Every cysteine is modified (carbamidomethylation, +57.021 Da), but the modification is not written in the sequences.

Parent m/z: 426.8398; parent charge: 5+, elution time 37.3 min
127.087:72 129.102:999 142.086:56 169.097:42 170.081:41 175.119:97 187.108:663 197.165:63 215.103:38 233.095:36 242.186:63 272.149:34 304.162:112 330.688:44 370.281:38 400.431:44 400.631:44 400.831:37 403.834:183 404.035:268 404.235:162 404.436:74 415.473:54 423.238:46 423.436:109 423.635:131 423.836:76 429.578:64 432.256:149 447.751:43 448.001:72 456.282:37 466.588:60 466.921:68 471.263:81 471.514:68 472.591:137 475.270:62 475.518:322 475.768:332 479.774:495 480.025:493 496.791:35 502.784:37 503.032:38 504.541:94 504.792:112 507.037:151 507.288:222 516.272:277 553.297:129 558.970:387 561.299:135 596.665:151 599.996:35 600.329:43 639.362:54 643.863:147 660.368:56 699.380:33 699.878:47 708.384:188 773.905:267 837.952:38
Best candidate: DVKIKMENERVKVEKER
Confidence: almost certain
PTMs: none; Elemental formula: C90H160N28O29S; Calculated mass: 2129.1627 Da; Error: -0.0 ppm; Share of listed intensity explained: 48%; Bonds covered: 12 of 16; From protein: Uncharacterized protein LOC113496134 (LOC113496134, A0A7E5VRY9)
Annotation: y1+ (175.119), y2+ (304.162), y3+ (432.256), y4+ (561.299), y5+ (660.368), y5++ (330.688), y10++ (643.863), y10+++ (429.578), y11++ (708.384), y11+++ (472.591), y12++ (773.905), y12+++ (516.272), y13++ (837.952), y13+++ (558.970), y14+++ (596.665), y15+++ (639.362), y16^5 (403.834), b2+ (215.103), b4+ (456.282), y4-H2O++ (272.149), y11-H2O++ (699.380), y11-NH3++ (699.878), a2+ (187.108), p-H2O^5 (423.238), p-NH3^5 (423.436), int(KIK) (370.281), y16^5 isotope (404.035), y16^5 2nd isotope (404.235), y16^5 3rd isotope (404.436), p-NH3^5 isotope (423.635), p-NH3^5 2nd isotope (423.836)

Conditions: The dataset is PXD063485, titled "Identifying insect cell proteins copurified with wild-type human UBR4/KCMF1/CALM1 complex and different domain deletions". Taxonomy: Trichoplusia ni. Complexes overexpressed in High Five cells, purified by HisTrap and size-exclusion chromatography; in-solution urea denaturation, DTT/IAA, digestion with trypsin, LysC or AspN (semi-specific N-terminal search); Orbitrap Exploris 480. Recorded for this sample: strain: High Five cells; material: purified recombinant human UBR4/KCMF1/CALM1 complex with copurified insect proteins; extract: HisTrap affinity and size-exclusion purification. Protein cleavage by Asp-N. The measurements used Orbitrap Exploris 480 as the mass spectrometer and HCD for fragmentation.